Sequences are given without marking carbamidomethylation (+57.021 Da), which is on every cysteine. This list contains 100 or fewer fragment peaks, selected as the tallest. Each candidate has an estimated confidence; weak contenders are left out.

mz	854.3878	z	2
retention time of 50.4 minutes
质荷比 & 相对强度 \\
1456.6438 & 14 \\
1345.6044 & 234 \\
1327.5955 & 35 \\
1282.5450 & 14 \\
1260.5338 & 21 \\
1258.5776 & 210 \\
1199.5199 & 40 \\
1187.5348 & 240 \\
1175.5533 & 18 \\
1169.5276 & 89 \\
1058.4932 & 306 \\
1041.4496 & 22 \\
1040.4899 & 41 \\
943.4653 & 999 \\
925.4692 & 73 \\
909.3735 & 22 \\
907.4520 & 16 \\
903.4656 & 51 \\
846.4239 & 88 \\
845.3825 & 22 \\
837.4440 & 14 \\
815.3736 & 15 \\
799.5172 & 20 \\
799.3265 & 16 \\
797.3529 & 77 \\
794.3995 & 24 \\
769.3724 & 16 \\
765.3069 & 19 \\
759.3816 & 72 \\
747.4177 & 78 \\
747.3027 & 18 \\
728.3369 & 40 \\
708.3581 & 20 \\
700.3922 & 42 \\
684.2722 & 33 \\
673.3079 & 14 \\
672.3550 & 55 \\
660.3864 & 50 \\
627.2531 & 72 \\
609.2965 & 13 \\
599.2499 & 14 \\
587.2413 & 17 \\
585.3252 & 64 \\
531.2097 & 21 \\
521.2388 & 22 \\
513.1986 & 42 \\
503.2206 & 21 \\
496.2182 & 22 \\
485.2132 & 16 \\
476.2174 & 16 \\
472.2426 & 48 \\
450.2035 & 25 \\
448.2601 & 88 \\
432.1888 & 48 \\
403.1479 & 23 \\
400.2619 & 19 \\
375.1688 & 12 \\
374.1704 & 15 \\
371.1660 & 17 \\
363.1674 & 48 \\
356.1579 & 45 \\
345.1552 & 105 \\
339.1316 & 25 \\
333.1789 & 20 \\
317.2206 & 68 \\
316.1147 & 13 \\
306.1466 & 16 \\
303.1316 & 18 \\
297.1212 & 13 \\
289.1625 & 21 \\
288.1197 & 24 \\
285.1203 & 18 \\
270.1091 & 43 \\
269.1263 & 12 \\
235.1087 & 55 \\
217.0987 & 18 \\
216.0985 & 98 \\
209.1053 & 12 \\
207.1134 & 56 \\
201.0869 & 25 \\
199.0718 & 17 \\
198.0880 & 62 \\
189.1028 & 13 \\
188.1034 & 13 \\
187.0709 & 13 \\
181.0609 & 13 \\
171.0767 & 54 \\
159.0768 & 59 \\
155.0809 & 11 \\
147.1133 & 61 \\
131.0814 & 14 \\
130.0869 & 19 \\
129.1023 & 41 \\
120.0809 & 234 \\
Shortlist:
#1 FSQSAEDPSSSHMGIK	very strong, 99%
Molecular formula: C71H110N20O27S; Matched intensity: 80%; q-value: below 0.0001; Taxon: Mus musculus; Stretches of unproven order: F1-S2, G14-I15
Identified fragments: 943.47 (y9), 1058.49 (y10), 1187.53 (y11), 120.08 (F immonium), 1345.60 (y13), 1258.58 (y12), 345.16 (b3-H2O), 216.10 (int SQ), 1169.53 (y11-H2O), 846.42 (y8), 448.26 (y4), 925.47 (y9-H2O), 627.25 (int PSSSHM), 759.38 (y7), 317.22 (y3), 585.33 (y5), 198.09 (int SQ-H2O), 147.11 (y1), 159.08 (int SA), 207.11 (a2), 235.11 (b2), 672.36 (y6), 472.24 (y9 2+), 363.17 (b3), 432.19 (b4-H2O), 270.11 (int SAE-H2O), 129.10 (y1-H2O), 1040.49 (y10-H2O), 728.34 (y14-H2O 2+), 1327.60 (y13-H2O), 450.20 (b4), 201.09 (int AE), 288.12 (int SAE), 403.15 (int SAED), 521.24 (b5), 845.38 (prec-H2O 2+), 1041.45 (y10-NH3), 496.22 (int PSSSH), 503.22 (b5-H2O), 1260.53 (b12), 130.09 (y1-NH3), 765.31 (b7), 303.13 (int SQS), 747.30 (b7-H2O), 285.12 (int SQS-H2O), 217.10 (b2-H2O), 374.17 (int SQSA), 1456.64 (y14-NH3), 673.31 (y13 2+), 131.08 (int SA-CO), 188.10 (int SQ-CO), 316.11 (int AED)

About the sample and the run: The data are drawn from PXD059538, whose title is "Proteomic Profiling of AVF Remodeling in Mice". Derived from Mus musculus. Sample conditions: material: inferior vena cava tissue; time: postoperative day 7. Cleavage enzyme: trypsin. Spectrometer: Q Exactive HF.